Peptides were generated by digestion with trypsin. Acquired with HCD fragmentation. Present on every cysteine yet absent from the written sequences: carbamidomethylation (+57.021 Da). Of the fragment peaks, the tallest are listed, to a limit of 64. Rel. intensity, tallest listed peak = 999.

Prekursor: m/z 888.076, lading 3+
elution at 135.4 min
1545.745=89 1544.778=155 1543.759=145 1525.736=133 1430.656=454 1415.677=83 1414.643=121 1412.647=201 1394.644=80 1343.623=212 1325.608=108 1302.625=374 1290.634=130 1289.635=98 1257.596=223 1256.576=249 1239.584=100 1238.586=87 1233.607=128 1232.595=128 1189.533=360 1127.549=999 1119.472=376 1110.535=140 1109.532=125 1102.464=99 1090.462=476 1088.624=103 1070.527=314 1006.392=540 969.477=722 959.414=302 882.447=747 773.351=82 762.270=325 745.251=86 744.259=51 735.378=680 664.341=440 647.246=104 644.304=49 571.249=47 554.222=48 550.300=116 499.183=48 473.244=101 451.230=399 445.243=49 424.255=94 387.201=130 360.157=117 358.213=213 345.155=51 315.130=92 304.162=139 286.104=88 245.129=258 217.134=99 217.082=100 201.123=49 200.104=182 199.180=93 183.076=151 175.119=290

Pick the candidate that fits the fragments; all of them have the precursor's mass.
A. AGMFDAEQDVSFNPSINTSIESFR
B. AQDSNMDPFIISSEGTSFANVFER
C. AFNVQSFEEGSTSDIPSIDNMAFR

(B)
Matched b and y ions by option: 1 for A, 18 for B and 1 for C.

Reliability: very high
Matched peaks: 175.12 y1, 304.16 y2, 451.23 y3, 550.30 y4, 664.34 y5, 735.38 y6, 882.45 y7, 969.48 y8, 1070.53 y9, 1127.55 y10, 1343.62 y12, 1430.66 y13, 200.10 b2, 315.13 b3, 647.25 b6, 762.27 b7, 1006.39 b9, 1119.47 b10, 1109.53 y10-H2O, 1238.59 y11-H2O, 1325.61 y12-H2O, 1412.65 y13-H2O, 1525.74 y14-H2O, 183.08 b2-NH3, 499.18 b5-NH3, 744.26 b7-H2O, 745.25 b7-NH3, 201.12 int. IS, 217.08 int. SE, 217.13 int. PF-CO, 245.13 int. PF, 358.21 int. PFI, 360.16 int. DPF, 1110.54 y10-H2O+i, 1239.58 y11-H2O+i